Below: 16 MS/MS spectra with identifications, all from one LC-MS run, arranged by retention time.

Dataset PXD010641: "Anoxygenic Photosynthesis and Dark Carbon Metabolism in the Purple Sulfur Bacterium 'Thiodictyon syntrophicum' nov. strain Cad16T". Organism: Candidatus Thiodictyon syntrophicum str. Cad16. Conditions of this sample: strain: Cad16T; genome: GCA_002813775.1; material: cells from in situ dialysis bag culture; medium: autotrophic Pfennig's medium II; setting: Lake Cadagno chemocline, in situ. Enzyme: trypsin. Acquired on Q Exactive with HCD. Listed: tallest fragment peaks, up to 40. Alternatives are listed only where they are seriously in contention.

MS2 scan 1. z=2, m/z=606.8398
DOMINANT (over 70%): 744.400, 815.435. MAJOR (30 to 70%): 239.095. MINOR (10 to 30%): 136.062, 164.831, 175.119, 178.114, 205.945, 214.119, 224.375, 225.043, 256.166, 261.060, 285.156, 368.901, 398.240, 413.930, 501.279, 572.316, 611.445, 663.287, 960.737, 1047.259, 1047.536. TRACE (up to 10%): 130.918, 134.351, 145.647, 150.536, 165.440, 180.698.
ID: AAAALAATAPQTR
Confidence: high
Other candidates: none
Assignments:
175.119  y1
214.119  b3
256.166  int. AAL
285.156  b4
398.240  b5
501.279  y4
572.316  y5
744.400  y7
815.435  y8

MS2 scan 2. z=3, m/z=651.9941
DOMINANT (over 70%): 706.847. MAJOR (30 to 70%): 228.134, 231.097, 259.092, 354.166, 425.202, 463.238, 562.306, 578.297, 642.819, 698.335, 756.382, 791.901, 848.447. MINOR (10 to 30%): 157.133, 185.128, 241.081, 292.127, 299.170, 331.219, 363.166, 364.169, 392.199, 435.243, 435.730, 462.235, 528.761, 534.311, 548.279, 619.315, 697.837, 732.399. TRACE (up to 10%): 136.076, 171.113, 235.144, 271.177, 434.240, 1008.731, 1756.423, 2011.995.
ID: EEIAVQEVGEAPNQERR
Confidence: high
Other candidates: none
Assignments:
157.133  int. IA-28
171.113  int. AV
185.128  int. IA
228.134  int. VQ
231.097  a2
241.081  b2-18
259.092  b2
299.170  int. AVQ
331.219  y2
354.166  b3-18
425.202  b4-18
435.730  y7^2+
528.761  y9^2+
578.297  y10^2+
642.819  y11^2+
697.837  y12-18^2+
698.335  y12-17^2+
706.847  y12^2+
756.382  y13^2+
791.901  y14^2+
848.447  y15^2+

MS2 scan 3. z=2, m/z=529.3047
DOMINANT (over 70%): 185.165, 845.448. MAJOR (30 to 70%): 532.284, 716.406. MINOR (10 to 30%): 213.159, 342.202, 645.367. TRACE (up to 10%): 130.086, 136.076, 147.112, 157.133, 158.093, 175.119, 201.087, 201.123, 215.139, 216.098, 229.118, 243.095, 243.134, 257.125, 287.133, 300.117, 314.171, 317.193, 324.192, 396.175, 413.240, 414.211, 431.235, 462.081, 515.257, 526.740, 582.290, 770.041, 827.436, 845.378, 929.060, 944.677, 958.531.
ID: VIEAITNAAR
Confidence: high
Other candidates: none
Assignments:
158.093  y1-17
175.119  y1
185.165  a2
201.087  int. EA
213.159  b2
215.139  int. IT
216.098  int. TN
243.134  int. IE
257.125  int. NAA
287.133  int. TNA
314.171  int. IEA
317.193  y3
324.192  b3-18
342.202  b3
413.240  b4
414.211  y4-17
431.235  y4
515.257  y5-17
532.284  y5
645.367  y6
716.406  y7
827.436  y8-18
845.448  y8
958.531  y9

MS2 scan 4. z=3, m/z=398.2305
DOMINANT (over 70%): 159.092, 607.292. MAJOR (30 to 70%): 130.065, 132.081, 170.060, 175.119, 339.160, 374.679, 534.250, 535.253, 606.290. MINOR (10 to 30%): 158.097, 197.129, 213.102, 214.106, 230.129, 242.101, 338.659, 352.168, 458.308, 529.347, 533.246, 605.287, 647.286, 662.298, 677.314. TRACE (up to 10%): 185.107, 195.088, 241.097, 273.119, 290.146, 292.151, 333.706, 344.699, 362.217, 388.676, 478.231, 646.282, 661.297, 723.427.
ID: ELNIGHAIVAR
Confidence: fairly high
Other candidates: none
Assignments:
175.119  y1
333.706  y6^2+
362.217  y7^2+
458.308  y4
529.347  y5
723.427  y7

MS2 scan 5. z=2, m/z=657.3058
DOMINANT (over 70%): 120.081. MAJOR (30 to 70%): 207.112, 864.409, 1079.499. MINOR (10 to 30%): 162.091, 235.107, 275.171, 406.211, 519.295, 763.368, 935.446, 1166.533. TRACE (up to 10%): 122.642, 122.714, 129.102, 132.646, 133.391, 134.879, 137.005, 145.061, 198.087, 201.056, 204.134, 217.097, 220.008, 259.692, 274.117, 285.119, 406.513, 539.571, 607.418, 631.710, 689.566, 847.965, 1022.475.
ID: FSGSATDELMAGK
Confidence: high
Other candidates: none
Assignments:
120.081  imm. F
129.102  y1-18
145.061  int. SG
204.134  y2
207.112  a2
217.097  b2-18
235.107  b2
274.117  b3-18
275.171  y3
406.211  y4
519.295  y5
763.368  y7
864.409  y8
935.446  y9
1022.475  y10
1079.499  y11
1166.533  y12

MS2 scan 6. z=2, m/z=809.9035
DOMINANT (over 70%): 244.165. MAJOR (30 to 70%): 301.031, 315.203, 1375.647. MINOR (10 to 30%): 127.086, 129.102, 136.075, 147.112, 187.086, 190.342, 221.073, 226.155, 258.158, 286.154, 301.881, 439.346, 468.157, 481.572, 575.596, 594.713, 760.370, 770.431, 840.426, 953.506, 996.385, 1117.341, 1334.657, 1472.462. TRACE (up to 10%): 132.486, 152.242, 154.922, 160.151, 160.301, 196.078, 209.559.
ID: VWNEHLAQYYAPK
Confidence: high
Other candidates: none
Assignments:
129.102  y1-18
136.075  imm. Y
147.112  y1
226.155  y2-18
244.165  y2
258.158  a2
286.154  b2
315.203  y3
760.370  y12^2+
840.426  y7
953.506  y8
1375.647  b11

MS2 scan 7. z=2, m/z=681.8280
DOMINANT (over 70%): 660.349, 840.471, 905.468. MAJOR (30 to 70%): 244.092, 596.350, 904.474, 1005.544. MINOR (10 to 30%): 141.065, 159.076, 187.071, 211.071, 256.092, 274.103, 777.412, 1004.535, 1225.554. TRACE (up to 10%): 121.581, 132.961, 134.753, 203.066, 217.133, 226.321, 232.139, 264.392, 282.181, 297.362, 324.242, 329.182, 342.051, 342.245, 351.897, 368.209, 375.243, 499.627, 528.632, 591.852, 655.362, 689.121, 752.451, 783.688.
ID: ASDANPFPALM[+15.9949]GR
Confidence: fairly high
Other candidates: none
Assignments:
141.065  b2-18
159.076  b2
232.139  y2
256.092  b3-18
274.103  b3
282.181  int. PAL
596.350  y6-64
660.349  y6
840.471  y8-64
904.474  y8
Looks chimeric with: DAGLVQTTSEALR/2 at m/z 680.86, with b2 187.071, b3 244.092, y7 777.412, y8 905.468, y9 1004.535

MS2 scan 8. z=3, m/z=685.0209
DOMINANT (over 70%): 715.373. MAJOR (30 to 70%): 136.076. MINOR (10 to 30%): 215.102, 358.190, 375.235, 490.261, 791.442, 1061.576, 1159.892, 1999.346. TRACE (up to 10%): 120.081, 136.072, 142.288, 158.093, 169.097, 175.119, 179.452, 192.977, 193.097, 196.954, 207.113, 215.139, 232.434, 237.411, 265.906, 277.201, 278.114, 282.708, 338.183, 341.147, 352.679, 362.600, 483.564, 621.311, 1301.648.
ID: VDLLVHNVGNYNPQDVTR
Confidence: fairly high
Other candidates: none
Assignments:
136.076  imm. Y
158.093  y1-17
175.119  y1
215.102  b2
278.114  int. NY
341.147  int. PQD
358.190  y6^2+
375.235  y3
490.261  y4
715.373  y6
791.442  b7
1061.576  b10

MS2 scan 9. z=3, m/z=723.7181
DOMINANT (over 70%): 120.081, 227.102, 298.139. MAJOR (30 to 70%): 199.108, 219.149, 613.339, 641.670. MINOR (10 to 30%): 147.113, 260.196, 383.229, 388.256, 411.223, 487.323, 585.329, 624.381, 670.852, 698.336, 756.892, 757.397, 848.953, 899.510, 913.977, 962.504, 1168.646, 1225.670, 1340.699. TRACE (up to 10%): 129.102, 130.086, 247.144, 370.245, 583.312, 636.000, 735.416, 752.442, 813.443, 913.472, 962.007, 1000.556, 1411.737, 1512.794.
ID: VFPEALTADGPATFQHVQIK
Confidence: high
Other candidates: none
Assignments:
120.081  imm. F
129.102  y1-18
130.086  y1-17
147.113  y1
199.108  int. PE-28
219.149  a2
227.102  int. PE
247.144  b2
260.196  y2
298.139  int. PEA
370.245  y3-18
388.256  y3
411.223  int. PEAL
487.323  y4
583.312  int. PEALTA
613.339  y11^2+
624.381  y5
641.670  y18^3+
670.852  y12^2+
735.416  y6-17
752.442  y6
756.892  y14^2+
757.397  y14^2+ isotope
813.443  y15^2+
848.953  y16^2+
899.510  y7
913.472  y17^2+
913.977  y17^2+ isotope
962.007  y18^2+
1000.556  y8
1168.646  y10
1225.670  y11
1340.699  y12
1411.737  y13
1512.794  y14

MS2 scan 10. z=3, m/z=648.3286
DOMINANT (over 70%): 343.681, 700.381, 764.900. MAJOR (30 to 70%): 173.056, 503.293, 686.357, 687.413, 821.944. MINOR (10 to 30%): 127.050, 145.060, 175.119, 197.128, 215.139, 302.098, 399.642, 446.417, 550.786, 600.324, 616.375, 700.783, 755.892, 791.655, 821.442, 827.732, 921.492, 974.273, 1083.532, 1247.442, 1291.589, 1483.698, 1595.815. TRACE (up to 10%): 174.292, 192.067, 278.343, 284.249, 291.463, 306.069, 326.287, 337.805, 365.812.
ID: GDELETVVLSVDPERER
Confidence: high
Other candidates: none
Assignments:
145.060  a2
173.056  b2
175.119  y1
302.098  b3
343.681  y5^2+
550.786  y9^2+
600.324  y10^2+
686.357  y5
700.381  y12^2+
755.892  y13-18^2+
764.900  y13^2+
821.442  y14^2+
1083.532  y9-17
1483.698  b14

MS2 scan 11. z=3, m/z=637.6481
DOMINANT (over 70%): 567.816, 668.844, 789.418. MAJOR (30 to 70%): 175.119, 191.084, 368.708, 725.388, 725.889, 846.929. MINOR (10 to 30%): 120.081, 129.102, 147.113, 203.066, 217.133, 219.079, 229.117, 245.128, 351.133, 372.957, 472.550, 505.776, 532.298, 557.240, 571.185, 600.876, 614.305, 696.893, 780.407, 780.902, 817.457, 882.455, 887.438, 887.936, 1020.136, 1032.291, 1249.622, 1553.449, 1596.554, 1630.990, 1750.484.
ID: M[+15.9949]ADQISDAVLDEIYRR
Confidence: high
Other candidates: none
Assignments:
175.119  y1
191.084  a2
203.066  int. SD
219.079  b2
229.117  int. LD
368.708  y5^2+
532.298  y8^2+
557.240  b5-18
567.816  y9^2+
668.844  y11^2+
725.388  y12^2+
725.889  y12^2+ isotope
780.407  y13-18^2+
780.902  y13-17^2+
789.418  y13^2+
846.929  y14^2+
882.455  y15^2+

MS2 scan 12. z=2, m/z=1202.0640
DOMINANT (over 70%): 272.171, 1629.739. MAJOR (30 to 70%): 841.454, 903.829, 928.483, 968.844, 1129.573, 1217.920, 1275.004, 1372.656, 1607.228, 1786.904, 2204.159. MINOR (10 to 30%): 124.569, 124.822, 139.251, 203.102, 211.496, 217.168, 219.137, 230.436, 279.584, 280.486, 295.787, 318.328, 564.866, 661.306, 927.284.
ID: TTEDTLIEEADEQSGLAEAQPR
Confidence: fairly high
Other candidates: none
Assignments:
203.102  b2
272.171  y2
661.306  b6
841.454  y8
928.483  y9
1629.739  y15

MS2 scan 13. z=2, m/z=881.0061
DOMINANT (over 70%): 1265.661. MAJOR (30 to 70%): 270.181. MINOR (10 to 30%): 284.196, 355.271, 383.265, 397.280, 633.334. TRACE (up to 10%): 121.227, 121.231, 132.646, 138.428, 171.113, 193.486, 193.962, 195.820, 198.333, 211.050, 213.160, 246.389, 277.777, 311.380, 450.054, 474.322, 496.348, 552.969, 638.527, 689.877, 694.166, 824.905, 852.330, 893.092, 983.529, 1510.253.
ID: VAVILPAGGPVADAANAVR
Confidence: fairly high
Other candidates: none
Assignments:
171.113  b2
213.160  int. VI
270.181  b3
284.196  int. AVI
355.271  a4
383.265  b4
397.280  int. AVIL
496.348  b5
633.334  y14^2+
689.877  y15^2+
983.529  y10
1265.661  y14

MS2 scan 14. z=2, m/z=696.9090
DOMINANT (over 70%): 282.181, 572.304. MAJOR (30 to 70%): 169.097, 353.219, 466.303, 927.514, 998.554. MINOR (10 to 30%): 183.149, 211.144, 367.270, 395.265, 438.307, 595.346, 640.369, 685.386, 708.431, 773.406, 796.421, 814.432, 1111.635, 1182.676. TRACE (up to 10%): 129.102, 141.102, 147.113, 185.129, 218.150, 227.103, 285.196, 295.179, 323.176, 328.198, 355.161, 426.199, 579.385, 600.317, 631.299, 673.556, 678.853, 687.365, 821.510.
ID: LPALAIEIPEQAK
Confidence: high
Other candidates: none
Assignments:
129.102  y1-18
141.102  int. PA-28
147.113  y1
169.097  int. PA
183.149  a2
185.129  int. AL
211.144  b2
218.150  y2
227.103  int. PE
282.181  b3
328.198  y3-18
353.219  int. PALA
355.161  int. PEQ
367.270  a4
395.265  b4
426.199  int. PEQA
438.307  a5
466.303  b5
572.304  y5
579.385  b6
595.346  int. PALAIE
640.369  y12^2+
685.386  y6
708.431  b7
796.421  y7-18
814.432  y7
821.510  b8
927.514  y8
998.554  y9
1111.635  y10
1182.676  y11

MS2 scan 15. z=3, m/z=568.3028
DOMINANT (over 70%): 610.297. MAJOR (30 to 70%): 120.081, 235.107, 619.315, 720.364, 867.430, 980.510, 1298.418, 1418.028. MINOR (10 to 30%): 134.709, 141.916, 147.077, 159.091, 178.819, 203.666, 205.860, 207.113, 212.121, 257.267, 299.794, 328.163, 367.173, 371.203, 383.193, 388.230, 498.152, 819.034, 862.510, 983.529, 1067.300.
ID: LPFDHLLFTGSSGVGR
Confidence: fairly high
Other candidates: none
Assignments:
120.081  imm. F
371.203  y4-17
388.230  y4
610.297  b5
619.315  y7
720.364  y8
867.430  y9
980.510  y10
983.529  b8

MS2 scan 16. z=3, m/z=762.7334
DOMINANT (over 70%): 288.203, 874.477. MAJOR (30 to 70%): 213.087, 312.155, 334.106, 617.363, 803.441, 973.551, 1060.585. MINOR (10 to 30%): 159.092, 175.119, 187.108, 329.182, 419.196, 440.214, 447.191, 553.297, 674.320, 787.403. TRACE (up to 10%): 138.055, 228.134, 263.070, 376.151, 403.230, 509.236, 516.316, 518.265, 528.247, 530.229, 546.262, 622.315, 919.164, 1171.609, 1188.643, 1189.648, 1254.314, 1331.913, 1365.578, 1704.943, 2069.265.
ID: AM[+15.9949]DLVGALPDVQSVAWTLDLR
Confidence: high
Other candidates: none
Assignments:
159.092  imm. W
175.119  y1
187.108  int. SV
213.087  int. PD
228.134  int. VQ
263.070  int. M[+15.9949]D
288.203  y2
312.155  int. PDV
334.106  b3
376.151  int. M[+15.9949]DL
403.230  y3
419.196  a4
440.214  int. PDVQ
447.191  b4
516.316  y4
518.265  a5
528.247  b5-18
546.262  b5
617.363  y5
674.320  b7
787.403  b8
803.441  y6
874.477  y7
973.551  y8
1060.585  y9
1171.609  y10-17
1188.643  y10
1189.648  y10 isotope